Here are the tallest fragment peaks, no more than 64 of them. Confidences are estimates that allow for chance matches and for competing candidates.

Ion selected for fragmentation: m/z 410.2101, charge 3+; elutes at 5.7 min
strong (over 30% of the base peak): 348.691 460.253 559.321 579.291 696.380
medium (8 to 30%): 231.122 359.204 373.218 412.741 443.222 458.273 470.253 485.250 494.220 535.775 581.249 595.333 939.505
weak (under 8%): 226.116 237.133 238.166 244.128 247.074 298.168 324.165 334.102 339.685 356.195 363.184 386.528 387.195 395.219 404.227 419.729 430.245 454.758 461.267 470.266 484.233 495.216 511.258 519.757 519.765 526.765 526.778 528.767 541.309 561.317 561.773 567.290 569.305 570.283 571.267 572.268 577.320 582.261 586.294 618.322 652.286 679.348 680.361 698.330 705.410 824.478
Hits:
  ASMDKHVSPRT	99%
PTMs: none
Chemical formula: C50H85N17O17S
Error: +4.4 ppm
Intensity explained: 69%
Backbone bonds with an ion: 8 of 10
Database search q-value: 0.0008
Source protein: Death-associated protein 1 (Dap, Q91XC8)
Residues: 84-94
Species: Mus musculus
Neutral mass: 1227.608 Da
Order taken from the database: P9-T11
Peaks accounted for:
ion	m/z
int. HV	237.133
int. DK	244.128
int. MD	247.074
int. HVS	324.165
y6-H2O++	339.685
y6++	348.691
y3-NH3	356.195
y3	373.218
y10+++	386.528
y7-NH3++	404.227
y7++	412.741
y4-NH3	443.222
y4	460.253
y8++	470.253
y9-H2O++	526.765
y9++	535.775
y5-H2O	541.309
y5	559.321
y10-H2O++	570.283
y10++	579.291
b6-H2O	652.286
y6-NH3	679.348
y6	696.380
y7	824.478
y8	939.505

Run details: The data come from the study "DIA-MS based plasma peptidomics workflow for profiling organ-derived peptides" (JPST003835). Organism(s): Mus musculus. These peptides were analyzed without prior protease digestion. Acquisition instrument: timsTOF HT.